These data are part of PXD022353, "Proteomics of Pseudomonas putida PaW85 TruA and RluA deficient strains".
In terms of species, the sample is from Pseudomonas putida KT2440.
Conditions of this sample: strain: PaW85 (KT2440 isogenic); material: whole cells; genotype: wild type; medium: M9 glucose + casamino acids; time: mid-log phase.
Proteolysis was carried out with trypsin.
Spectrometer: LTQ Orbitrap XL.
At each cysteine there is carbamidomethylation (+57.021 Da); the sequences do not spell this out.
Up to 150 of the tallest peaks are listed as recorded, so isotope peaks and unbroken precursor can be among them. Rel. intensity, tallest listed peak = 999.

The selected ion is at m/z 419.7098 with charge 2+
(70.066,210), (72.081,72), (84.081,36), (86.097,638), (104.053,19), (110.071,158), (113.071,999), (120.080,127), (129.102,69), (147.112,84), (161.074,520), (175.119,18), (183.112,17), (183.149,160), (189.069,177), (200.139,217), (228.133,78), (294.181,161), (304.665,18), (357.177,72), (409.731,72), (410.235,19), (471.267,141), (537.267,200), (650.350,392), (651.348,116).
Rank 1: GMLNEFK - almost certain, 98%
Monoisotopic mass: 837.4055 Da; Explained intensity: 61%; Bonds covered: 4 of 6; Source protein: Large-conductance mechanosensitive channel (mscL, Q88E23); Location: 2-8; Organism: Pseudomonas putida
Assigned peaks: [(86.097, "immonium L/I"), (161.074, "a2"), (650.350, "y5"), (200.139, "internal-LN-CO"), (537.267, "y4"), (189.069, "b2"), (294.181, "y2"), (120.080, "immonium F"), (651.348, "y5+i"), (147.112, "y1"), (228.133, "internal-LN"), (357.177, "internal-LNE"), (129.102, "y1-H2O"), (84.081, "immonium K-NH3"), (104.053, "immonium M")]